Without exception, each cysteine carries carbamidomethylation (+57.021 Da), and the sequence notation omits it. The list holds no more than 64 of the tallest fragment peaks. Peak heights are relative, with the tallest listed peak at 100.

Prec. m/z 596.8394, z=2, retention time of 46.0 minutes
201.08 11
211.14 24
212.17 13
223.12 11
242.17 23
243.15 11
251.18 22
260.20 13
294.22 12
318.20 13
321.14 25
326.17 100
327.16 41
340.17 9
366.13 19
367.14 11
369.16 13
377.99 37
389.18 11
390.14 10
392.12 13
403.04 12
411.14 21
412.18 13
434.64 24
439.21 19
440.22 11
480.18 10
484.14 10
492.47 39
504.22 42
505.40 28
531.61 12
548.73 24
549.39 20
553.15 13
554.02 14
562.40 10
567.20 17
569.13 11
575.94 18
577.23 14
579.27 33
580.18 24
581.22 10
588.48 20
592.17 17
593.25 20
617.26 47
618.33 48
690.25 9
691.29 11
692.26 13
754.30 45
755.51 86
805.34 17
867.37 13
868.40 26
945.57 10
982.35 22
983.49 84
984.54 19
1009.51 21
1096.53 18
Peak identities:
* 211.14 = b2
* 326.17 = b3
* 377.99 = y6(2+)
* 403.04 = y3
* 411.14 = a4
* 439.21 = b4
* 504.22 = y4
* 617.26 = y5
* 754.30 = y6
* 867.37 = y7
* 982.35 = y8
Candidate sequences:
  PIDIHLTLDR, secure
Modified residues: none
Formula: C53H89N15O16
Monoisotopic mass: 1191.6612 Da
Precursor error: +2.6 ppm
Protein match: Probable 6-phospho-beta-glucosidase (licH, P46320)
Observed mass: 1191.664 Da
Stretches of unproven order: P1-I2, L8-R10

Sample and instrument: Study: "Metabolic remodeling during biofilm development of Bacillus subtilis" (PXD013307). Taxon: Bacillus subtilis subsp. subtilis NCIB 3610 = ATCC 6051 = DSM 10. The sample: strain: NCIB 3610; material: pellicle biofilm cells; time: 28 h. Cleavage enzyme: trypsin. Fragmentation technique: HCD. Fragments were measured at unit resolution, so match them within 0.5 m/z.